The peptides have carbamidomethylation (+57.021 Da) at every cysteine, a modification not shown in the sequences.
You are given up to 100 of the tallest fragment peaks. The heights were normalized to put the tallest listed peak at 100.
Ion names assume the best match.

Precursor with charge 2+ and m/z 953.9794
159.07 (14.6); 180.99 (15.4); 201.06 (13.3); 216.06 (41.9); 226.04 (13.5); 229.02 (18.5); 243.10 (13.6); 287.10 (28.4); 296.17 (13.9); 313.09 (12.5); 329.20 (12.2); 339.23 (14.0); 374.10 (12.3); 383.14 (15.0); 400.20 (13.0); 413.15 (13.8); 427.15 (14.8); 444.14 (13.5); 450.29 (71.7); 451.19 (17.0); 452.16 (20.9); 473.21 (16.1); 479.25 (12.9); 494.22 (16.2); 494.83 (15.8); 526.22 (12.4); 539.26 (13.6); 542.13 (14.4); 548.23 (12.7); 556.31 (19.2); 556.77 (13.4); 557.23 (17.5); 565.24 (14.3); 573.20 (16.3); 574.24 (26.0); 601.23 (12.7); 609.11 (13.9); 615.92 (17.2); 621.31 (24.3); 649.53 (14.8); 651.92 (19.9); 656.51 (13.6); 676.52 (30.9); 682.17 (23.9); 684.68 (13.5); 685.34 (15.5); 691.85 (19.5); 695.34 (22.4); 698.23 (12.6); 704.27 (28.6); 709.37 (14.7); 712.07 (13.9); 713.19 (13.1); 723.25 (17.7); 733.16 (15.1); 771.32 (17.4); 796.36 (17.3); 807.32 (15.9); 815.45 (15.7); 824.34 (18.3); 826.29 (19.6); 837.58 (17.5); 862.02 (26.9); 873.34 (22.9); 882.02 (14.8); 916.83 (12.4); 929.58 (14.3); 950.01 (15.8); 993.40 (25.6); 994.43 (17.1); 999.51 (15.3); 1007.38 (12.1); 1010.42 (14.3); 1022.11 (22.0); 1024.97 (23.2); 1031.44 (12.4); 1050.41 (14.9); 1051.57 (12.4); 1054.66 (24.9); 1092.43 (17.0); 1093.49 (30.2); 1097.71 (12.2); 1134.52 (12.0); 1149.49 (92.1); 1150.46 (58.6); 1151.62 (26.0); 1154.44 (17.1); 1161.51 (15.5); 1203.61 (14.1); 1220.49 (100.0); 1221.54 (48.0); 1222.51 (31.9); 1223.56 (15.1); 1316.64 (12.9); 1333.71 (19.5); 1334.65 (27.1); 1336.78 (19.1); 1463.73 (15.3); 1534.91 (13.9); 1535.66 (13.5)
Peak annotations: 216.06 = b2 | 287.10 = b3 | 374.10 = b4 | 427.15 = b5-H2O | 450.29 = y3 | 451.19 = y3 isotope | 548.23 = y4-NH3 | 565.24 = y4 | 574.24 = b6 | 815.45 = b9 | 993.40 = y8 | 994.43 = y8 isotope | 1092.43 = y9 | 1149.49 = y10 | 1150.46 = y10 isotope | 1203.61 = y11-NH3 | 1220.49 = y11 | 1221.54 = y11 isotope | 1316.64 = y12-NH3 | 1333.71 = y12
Peptide matches:
  SQASAELAGVGLEEDFRK, 0.99
Modifications: none | Calculated monoisotopic mass: 1905.9432 Da | Mass error: +0.5 ppm | Backbone bonds with an ion: 10 of 17 | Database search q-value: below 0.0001 | From protein: Phage shock protein A, PspA (Tery_4081, Q10XD4) | Location: 182-199 | Precursor neutral mass: 1905.944 Da | Residues whose order the peaks leave open: S1-Q2, A5-E6, G11-E14, F16-K18

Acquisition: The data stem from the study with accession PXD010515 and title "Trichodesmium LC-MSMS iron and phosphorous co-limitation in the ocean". The sample comes from Trichodesmium erythraeum IMS101. For digestion, trypsin was used. What were the spectra measured on? Orbitrap Fusion. MS2 resolution: low (0.5 m/z tolerance).